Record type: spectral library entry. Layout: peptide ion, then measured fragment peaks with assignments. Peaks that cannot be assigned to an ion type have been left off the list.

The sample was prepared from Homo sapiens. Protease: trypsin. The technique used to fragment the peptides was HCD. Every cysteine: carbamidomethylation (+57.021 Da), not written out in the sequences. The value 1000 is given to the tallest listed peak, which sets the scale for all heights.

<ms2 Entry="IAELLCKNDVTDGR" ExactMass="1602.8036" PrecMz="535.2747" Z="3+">
<mz_array>133.043 157.133 185.128 201.087 201.123 215.139 232.140 243.134 289.133 314.171 347.167 356.218 399.260 427.255 448.215 452.727 532.743 547.283 589.284 645.827 662.311 701.343 710.347 745.866 776.352 887.419 904.448 1047.450 1057.535 1064.478 1177.561</mz_array>
<intensity_array>207 852 748 341 160 234 1000 226 229 620 134 60 56 125 551 121 445 335 345 281 285 202 358 551 688 53 472 111 80 583 204</intensity_array>
<annotation>"Imm-C(cam)" "a2" "b2" "internal AE" "internal VT" "internal EL-CO" "y2" "internal EL" "internal CK" "b3" "y3" "internal ELL" "a4" "b4" "y4" "y8^2+" "y9^2+" "y5" "y10^2+" "y11^2+" "y6" "y12-H2O^2+" "y12^2+" "y13^2+" "y7" "y8-NH3" "y8" "y9-NH3" "b9" "y9" "y10"</annotation>
</ms2>
Estimated confidence: 99%

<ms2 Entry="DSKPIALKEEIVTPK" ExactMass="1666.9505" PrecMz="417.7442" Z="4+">
<mz_array>129.102 130.086 147.113 226.155 244.165 345.213 444.281 541.294 556.304 564.337 686.410 707.408 725.416 815.452</mz_array>
<intensity_array>1000 101 233 65 431 158 60 41 42 41 26 48 44 46</intensity_array>
<annotation>"y1-H2O" "y1-NH3" "y1" "y2-H2O" "y2" "y3" "y4" "b5" "b10^2+" "y10^2+" "y6" "b7-H2O" "b7" "y7"</annotation>
</ms2>
Estimated confidence: 99%

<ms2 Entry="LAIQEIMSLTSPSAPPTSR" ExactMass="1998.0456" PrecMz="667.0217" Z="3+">
<mz_array>175.118 185.128 201.123 242.150 258.108 279.155 371.191 406.716 442.228 460.251 540.278 555.312 557.303 628.340 715.371 799.436 812.424 899.456 1000.505</mz_array>
<intensity_array>149 188 127 98 80 264 148 375 68 139 74 161 836 211 315 69 1000 270 163</intensity_array>
<annotation>"y1" "b2" "internal SL" "internal IQ" "internal QE" "y5^2+" "internal IQE" "y8^2+" "internal AIQE" "y4" "y5-NH3" "b5" "y5" "y6" "y7" "b7" "y8" "y9" "y10"</annotation>
</ms2>
Estimated confidence: 99%

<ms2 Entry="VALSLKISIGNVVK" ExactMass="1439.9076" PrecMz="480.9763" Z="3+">
<mz_array>129.102 130.086 143.118 147.113 171.113 173.128 201.123 242.186 246.181 254.149 272.160 329.218 345.250 442.302 479.308 516.313 535.850 579.366 629.397 635.908 671.425 716.429 811.502 829.514 957.608 1070.689 1096.674 1157.725</mz_array>
<intensity_array>1000 166 756 325 532 179 154 146 168 81 122 52 42 109 193 193 63 194 108 219 265 594 56 606 244 60 42 68</intensity_array>
<annotation>"y1-H2O" "y1-NH3" "a2" "y1" "b2" "y3^2+" "internal LS" "internal LK" "y2" "internal ALS-H2O" "internal ALS" "internal SLK" "y3" "internal LSLK" "y9^2+" "y5" "y10^2+" "y11^2+" "y6" "y12^2+" "y13^2+" "y7" "y8-H2O" "y8" "y9" "y10" "b11" "y11"</annotation>
</ms2>
Estimated confidence: 99%

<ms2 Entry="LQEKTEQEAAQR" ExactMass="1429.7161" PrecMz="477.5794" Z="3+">
<mz_array>175.119 225.123 240.134 242.150 258.145 303.178 374.214 445.251 530.771 574.293 586.288 595.292 650.316 650.812 702.354 813.385 831.398 914.432 915.420 932.442 1060.540</mz_array>
<intensity_array>914 212 647 325 176 228 463 846 329 677 362 383 512 1000 475 130 440 120 186 948 153</intensity_array>
<annotation>"y1" "b2-NH3" "internal EK-H2O" "b2" "internal EK" "y2" "y3" "y4" "y9^2+" "y5" "y10-H2O^2+" "y10^2+" "y11-H2O^2+" "y11-NH3^2+" "y6" "y7-H2O" "y7" "y8-H2O" "y8-NH3" "y8" "y9"</annotation>
</ms2>
Estimated confidence: 99%